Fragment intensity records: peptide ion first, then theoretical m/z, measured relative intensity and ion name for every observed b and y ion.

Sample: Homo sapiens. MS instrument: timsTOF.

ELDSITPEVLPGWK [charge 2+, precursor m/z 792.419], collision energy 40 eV
333.192 <316> <y(2)>
358.161 <343> <b(3)>
390.214 <201> <y(3)>
445.193 <350> <b(4)>
487.266 <493> <y(4)>
558.277 <281> <b(5)>
600.350 <635> <y(5)>
659.325 <468> <b(6)>
699.419 <142> <y(6)>
756.377 <177> <b(7)>
828.461 <222> <y(7)>
925.514 <999> <y(8)>
984.488 <319> <b(9)>
1026.562 <600> <y(9)>
1097.573 <66> <b(10)>
1139.646 <149> <y(10)>
1226.678 <160> <y(11)>
1341.705 <69> <y(12)>

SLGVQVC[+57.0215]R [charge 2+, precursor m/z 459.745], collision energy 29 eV
258.145 <139> <b(3)>
335.150 <437> <y(2)>
434.218 <389> <y(3)>
485.272 <317> <b(5)>
562.277 <375> <y(4)>
661.345 <250> <y(5)>
718.366 <999> <y(6)>
744.371 <110> <b(7)>
831.451 <360> <y(7)>

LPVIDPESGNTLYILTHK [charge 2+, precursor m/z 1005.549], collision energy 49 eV
284.172 <409> <y(2)>
310.213 <79> <b(3)>
385.219 <999> <y(3)>
423.297 <692> <b(4)>
538.324 <692> <b(5)>
611.388 <291> <y(5)>
851.451 <527> <b(8)>
887.535 <370> <y(7)>
908.472 <385> <b(9)>
988.583 <464> <y(8)>
1022.515 <212> <b(10)>
1102.625 <480> <y(9)>
1159.647 <385> <y(10)>
1236.647 <118> <b(12)>
1246.679 <590> <y(11)>
1375.722 <362> <y(12)>
1472.774 <409> <y(13)>
1700.885 <275> <y(15)>

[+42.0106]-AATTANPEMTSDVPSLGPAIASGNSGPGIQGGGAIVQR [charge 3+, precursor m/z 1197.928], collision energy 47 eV
458.225 <999> <b(5)>
515.330 <423> <y(4)>
572.267 <402> <b(6)>
605.339 <326> <y(13)^2+>
648.855 <846> <y(14)^2+>
777.903 <562> <y(17)^2+>
885.490 <326> <y(9)>
929.403 <160> <b(9)>
982.519 <305> <y(22)^2+>
1131.104 <534> <y(25)^2+>

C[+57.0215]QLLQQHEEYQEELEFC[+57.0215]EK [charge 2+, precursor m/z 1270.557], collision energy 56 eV
289.096 <386> <b(2)>
436.186 <603> <y(3)>
515.265 <999> <b(4)>
583.254 <85> <y(4)>
825.381 <698> <y(6)>
1083.466 <236> <y(8)>
1374.588 <349> <y(10)>

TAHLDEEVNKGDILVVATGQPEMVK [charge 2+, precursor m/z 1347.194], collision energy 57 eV
377.222 <999> <y(3)>
603.317 <369> <y(5)>
731.376 <553> <y(6)>
796.347 <369> <b(7)>
895.416 <689> <b(8)>
960.482 <718> <y(9)>
1059.550 <582> <y(10)>
1271.703 <495> <y(12)>
1422.686 <834> <b(13)>

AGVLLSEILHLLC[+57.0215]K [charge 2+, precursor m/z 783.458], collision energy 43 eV
228.134 <605> <b(3)>
307.143 <999> <y(2)>
341.218 <528> <b(4)>
454.302 <634> <b(5)>
533.312 <826> <y(4)>
541.334 <442> <b(6)>
670.370 <547> <y(5)>
670.377 <634> <b(7)>
783.455 <893> <y(6)>
783.461 <394> <b(8)>
896.539 <375> <y(7)>
896.545 <298> <b(9)>
1025.581 <692> <y(8)>
1112.613 <336> <y(9)>
1225.697 <288> <y(10)>
1338.781 <596> <y(11)>

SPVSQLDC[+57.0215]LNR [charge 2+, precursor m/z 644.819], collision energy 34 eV
284.160 <269> <b(3)>
371.193 <211> <b(4)>
402.246 <320> <y(3)>
499.251 <519> <b(5)>
562.277 <365> <y(4)>
612.335 <423> <b(6)>
677.304 <999> <y(5)>
727.362 <365> <b(7)>
790.388 <666> <y(6)>
918.446 <538> <y(7)>
1005.478 <487> <y(8)>
1104.547 <461> <y(9)>
1114.520 <442> <b(10)>

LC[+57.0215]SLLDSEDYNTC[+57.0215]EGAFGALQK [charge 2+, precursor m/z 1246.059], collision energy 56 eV
274.122 <325> <b(2)>
275.171 <241> <y(2)>
361.154 <594> <b(3)>
388.255 <597> <y(3)>
459.293 <220> <y(4)>
474.238 <999> <b(4)>
516.314 <925> <y(5)>
587.322 <445> <b(5)>
663.382 <708> <y(6)>
702.349 <792> <b(6)>
734.420 <148> <y(7)>
789.381 <133> <b(7)>
791.441 <631> <y(8)>
918.424 <263> <b(8)>
920.484 <541> <y(9)>
1033.451 <315> <b(9)>
1080.514 <74> <y(10)>
1181.562 <584> <y(11)>
1196.514 <130> <b(10)>
1295.605 <405> <y(12)>
1310.557 <189> <b(11)>
1411.605 <241> <b(12)>
1458.668 <235> <y(13)>
1700.678 <152> <b(14)>
1702.738 <161> <y(15)>

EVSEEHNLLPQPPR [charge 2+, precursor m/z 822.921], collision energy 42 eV
369.224 <631> <y(3)>
445.193 <141> <b(4)>
594.336 <811> <y(5)>
707.420 <509> <y(6)>
820.504 <999> <y(7)>
934.547 <659> <y(8)>
1071.606 <452> <y(9)>